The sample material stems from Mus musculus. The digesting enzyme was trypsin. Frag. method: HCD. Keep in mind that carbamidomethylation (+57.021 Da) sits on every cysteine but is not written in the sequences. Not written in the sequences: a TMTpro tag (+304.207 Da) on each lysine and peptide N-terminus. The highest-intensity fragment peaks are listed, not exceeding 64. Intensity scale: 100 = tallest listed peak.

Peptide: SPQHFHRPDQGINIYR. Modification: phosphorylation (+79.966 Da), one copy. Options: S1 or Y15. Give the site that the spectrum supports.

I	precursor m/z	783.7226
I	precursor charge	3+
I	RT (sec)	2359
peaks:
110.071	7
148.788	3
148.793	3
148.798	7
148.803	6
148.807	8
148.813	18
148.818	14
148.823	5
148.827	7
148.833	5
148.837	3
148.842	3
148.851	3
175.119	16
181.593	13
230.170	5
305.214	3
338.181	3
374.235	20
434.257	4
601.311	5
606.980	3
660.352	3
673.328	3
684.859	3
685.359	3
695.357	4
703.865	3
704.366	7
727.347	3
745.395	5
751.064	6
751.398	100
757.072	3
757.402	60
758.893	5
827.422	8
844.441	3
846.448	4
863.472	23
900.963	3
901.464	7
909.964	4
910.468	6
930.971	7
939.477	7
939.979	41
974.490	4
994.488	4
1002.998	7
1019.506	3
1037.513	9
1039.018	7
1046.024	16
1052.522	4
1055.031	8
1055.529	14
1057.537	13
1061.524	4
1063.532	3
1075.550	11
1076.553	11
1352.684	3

When tested against y7 at 863.472, y15 2+ at 939.477 and y9 at 1075.550, the placement at S1 holds and the placement at Y15 does not. Position of the modification: S1. Written out: S[Phospho]PQHFHRPDQGINIYR.

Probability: 99%
Fragment assignments:
- 110.07: imm(H)
- 175.12: y1
- 305.21: intact tag
- 338.18: y2
- 684.86: y11 2+
- 685.36: y11 2+ isotope
- 751.06: precursor-H3PO4 3+
- 758.89: b10-H3PO4 2+
- 846.45: y7-NH3
- 863.47: y7
- 900.96: b13-H3PO4 2+
- 930.97: y15-NH3 2+
- 939.48: y15 2+
- 1057.54: y9-H2O
- 1075.55: y9
- 1076.55: y9 isotope